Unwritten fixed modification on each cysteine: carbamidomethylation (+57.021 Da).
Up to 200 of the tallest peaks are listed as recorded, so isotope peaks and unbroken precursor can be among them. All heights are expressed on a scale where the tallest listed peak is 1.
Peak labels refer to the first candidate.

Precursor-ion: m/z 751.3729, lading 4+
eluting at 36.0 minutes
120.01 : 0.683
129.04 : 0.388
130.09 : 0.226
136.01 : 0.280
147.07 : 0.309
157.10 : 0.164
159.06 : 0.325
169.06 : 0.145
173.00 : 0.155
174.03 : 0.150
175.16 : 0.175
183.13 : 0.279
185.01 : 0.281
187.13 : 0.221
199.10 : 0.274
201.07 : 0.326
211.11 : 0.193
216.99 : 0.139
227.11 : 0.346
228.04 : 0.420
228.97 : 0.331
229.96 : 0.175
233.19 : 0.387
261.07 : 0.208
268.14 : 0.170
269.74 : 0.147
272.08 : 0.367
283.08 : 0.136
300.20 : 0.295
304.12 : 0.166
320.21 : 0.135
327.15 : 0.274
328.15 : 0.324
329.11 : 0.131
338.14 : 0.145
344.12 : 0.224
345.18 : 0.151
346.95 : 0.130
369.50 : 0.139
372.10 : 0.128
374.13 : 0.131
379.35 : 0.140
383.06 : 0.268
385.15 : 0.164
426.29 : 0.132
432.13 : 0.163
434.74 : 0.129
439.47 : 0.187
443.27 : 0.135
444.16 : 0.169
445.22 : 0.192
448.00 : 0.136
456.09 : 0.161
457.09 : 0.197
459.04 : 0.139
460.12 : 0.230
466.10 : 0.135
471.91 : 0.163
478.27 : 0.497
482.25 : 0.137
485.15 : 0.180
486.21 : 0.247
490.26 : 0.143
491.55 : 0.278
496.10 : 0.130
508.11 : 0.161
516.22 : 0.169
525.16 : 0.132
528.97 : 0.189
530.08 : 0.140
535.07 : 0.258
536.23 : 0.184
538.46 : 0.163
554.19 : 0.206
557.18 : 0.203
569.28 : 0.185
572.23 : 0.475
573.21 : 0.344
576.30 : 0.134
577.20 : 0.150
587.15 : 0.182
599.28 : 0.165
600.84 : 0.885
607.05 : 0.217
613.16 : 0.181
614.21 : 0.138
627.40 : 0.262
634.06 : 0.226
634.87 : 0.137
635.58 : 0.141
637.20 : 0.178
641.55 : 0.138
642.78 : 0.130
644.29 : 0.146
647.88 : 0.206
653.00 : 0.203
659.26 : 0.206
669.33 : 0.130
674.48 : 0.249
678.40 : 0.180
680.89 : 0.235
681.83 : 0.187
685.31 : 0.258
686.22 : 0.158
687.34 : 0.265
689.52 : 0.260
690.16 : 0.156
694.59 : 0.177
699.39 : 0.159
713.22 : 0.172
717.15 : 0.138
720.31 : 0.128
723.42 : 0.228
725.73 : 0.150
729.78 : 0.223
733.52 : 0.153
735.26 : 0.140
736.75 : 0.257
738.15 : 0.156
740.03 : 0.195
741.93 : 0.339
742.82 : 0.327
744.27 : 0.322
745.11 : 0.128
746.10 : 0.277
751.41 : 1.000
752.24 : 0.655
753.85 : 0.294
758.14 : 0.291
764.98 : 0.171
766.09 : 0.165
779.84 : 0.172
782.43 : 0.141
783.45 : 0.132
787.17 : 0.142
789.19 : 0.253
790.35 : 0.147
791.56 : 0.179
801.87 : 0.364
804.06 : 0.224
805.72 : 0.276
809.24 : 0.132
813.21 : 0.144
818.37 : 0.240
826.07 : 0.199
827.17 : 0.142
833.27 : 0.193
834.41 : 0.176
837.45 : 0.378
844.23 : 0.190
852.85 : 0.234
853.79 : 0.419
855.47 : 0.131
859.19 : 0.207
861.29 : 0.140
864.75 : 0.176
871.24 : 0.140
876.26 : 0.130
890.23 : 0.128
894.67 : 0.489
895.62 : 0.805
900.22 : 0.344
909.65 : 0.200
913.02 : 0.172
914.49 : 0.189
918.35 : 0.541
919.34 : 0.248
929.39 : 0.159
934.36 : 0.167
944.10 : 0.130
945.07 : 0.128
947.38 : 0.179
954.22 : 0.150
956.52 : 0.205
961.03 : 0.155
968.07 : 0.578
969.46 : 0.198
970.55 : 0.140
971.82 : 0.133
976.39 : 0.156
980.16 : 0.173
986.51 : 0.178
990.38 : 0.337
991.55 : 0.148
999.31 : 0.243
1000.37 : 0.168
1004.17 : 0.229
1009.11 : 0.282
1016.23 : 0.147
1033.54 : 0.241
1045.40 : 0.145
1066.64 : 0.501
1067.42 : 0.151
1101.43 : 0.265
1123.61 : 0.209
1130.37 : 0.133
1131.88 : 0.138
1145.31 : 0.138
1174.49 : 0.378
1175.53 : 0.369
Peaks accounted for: {"175.16": "y1", "304.12": "y2", "432.13": "y3", "918.35": "y7", "801.87": "y13^2+", "837.45": "y14^2+", "1009.11": "y17^2+", "1066.64": "y18^2+", "968.07": "y24^3+", "199.10": "b2", "328.15": "b3", "572.23": "b5", "986.51": "b8", "1101.43": "b9", "300.20": "a3", "159.06": "imm W", "919.34": "y7 isotope"}
Peptide matches:
  TPEMLWLDDLDALESKLNEVEEKER	very strong
Modified residues: none | Formula: C130H208N32O47S | Calculated mass: 3001.4590 Da | Precursor error: +1.2 ppm | Explained intensity: 12% | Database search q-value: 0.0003 | Protein match: DNA topoisomerase 2 (Top2, P15348) | Location: 1160-1184 | Protein's organism: Drosophila melanogaster | Measured neutral mass: 3001.462 Da | Order not shown by the fragments: M4-L5, W6-L7, L10-D11, L13-N18, E19-E22

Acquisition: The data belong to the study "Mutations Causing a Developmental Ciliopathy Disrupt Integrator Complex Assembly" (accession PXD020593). Organisms in this study: Drosophila melanogaster and Homo sapiens. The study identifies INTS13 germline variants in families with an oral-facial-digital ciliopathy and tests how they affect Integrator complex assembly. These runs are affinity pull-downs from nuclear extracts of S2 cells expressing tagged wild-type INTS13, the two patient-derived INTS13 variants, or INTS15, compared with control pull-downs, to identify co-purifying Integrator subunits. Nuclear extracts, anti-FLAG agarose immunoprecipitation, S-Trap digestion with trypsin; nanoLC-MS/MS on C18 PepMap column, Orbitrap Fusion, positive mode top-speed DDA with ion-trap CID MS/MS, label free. Conditions of this sample: strain: S2. The digest was prepared with trypsin. Spectra were acquired on Orbitrap Fusion. Expect fragment mass errors of up to 0.5 m/z.